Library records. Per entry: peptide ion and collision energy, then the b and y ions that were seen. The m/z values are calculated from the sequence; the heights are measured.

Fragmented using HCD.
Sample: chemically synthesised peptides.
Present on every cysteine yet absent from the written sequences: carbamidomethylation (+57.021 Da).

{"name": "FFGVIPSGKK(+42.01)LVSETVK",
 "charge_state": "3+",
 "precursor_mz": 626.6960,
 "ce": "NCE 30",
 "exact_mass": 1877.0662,
 "moz": [147.113,246.181,295.144,347.229,352.166,451.234,476.271,537.332,563.304,564.318,565.843,609.359,657.885,658.392,662.372,714.427,763.961,775.456,792.472,866.006,945.562,1130.678,1217.710,1314.763,1315.777],
 "RelativeIntensity": [5,2,18,3,17,7,1,2,6,3,4,6,100,86,5,31,2,5,51,8,5,2,2,14,11],
 "annotation": ["y1","y2","b2","y3","b3","b4","y4","y9^2+","y5","b5","y10^2+","y11^2+","y12^2+","b12^2+","y6","y13^2+","y14^2+","y7","y15^2+","y16^2+","y8","y10","y11","y12","b12"]}

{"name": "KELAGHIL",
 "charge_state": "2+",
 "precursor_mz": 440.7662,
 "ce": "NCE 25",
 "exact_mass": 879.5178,
 "moz": [132.102,245.186,258.145,318.677,371.229,375.219,382.245,439.266,442.266,499.287,510.303,623.388,636.346,749.430,752.430],
 "RelativeIntensity": [2,25,6,63,5,92,3,6,4,3,14,37,100,5,42],
 "annotation": ["y1","y2","b2","b6^2+","b3","b7^2+","y3","y4","b4","b5","y5","y6","b6","b7","y7"]}

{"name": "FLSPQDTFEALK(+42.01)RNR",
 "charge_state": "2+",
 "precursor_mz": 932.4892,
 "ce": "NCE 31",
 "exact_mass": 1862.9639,
 "moz": [175.119,261.160,289.162,348.192,445.263,588.828,646.341,758.897,799.490,802.413,858.955,1176.648,1689.859],
 "RelativeIntensity": [16,17,8,6,2,100,2,46,11,29,2,3,2],
 "annotation": ["y1","b2","y2","b3","y3","y9^2+","y10^2+","y12^2+","y6","y13^2+","y14^2+","y9","b14"]}

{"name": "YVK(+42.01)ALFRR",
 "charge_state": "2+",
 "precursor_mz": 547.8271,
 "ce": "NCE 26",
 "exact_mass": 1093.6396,
 "moz": [175.119,263.139,331.220,416.761,433.245,466.295,478.288,504.282,591.373,617.366,662.410,832.515,920.535],
 "RelativeIntensity": [100,35,5,50,61,32,16,20,12,6,32,24,75],
 "annotation": ["y1","b2","y2","y6^2+","b3","y7^2+","y3","b4","y4","b5","y5","y6","b7"]}

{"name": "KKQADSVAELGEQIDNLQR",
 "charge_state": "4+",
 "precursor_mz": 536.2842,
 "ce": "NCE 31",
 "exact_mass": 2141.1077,
 "moz": [129.102,175.119,257.197,303.178,376.540,379.214,379.711,385.256,414.732,416.262,443.741,456.293,479.254,508.262,530.305,535.796,564.306,571.320,593.315,628.828,645.331,658.352,692.857,693.355,757.420,758.416,806.912,828.457,863.934,886.474,957.500,1015.517,1070.584,1072.538,1127.605,1256.648],
 "RelativeIntensity": [4,13,1,18,1,3,4,1,3,13,2,1,29,3,40,21,24,5,2,28,100,3,25,19,7,43,2,6,2,10,13,2,6,2,3,2],
 "annotation": ["b2^2+","y1","b2","y2","b11^3+","b7^2+","y6^2+","b3","b8^2+","y3","y7^2+","b4","b9^2+","y8^2+","y4","b10^2+","b11^2+","b5","y10^2+","b12^2+","y5","b6","b13^2+","y12^2+","b7","y6","b15^2+","b8","b16^2+","y7","b9","y8","b10","y9","b11","b12"]}

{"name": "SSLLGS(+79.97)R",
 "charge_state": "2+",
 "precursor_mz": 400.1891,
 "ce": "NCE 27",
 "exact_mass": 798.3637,
 "moz": [175.071,175.119,256.615,288.155,313.157,356.673,399.139,401.239,458.261,512.223,625.307,712.339],
 "RelativeIntensity": [88,41,5,41,20,3,35,4,3,100,59,11],
 "annotation": ["b2","y1","y4^2+","b3","y5^2+","y6^2+","y3","b4","b5","y4","y5","y6"]}

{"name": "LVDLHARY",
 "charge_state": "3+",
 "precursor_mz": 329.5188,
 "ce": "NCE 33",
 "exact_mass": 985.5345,
 "moz": [182.081,213.160,273.643,330.185,338.182,387.698,409.219,437.233,546.278,659.362,774.389],
 "RelativeIntensity": [2,2,100,16,12,16,85,5,85,31,40],
 "annotation": ["y1","b2","y4^2+","y5^2+","y2","y6^2+","y3","y7^2+","y4","y5","y6"]}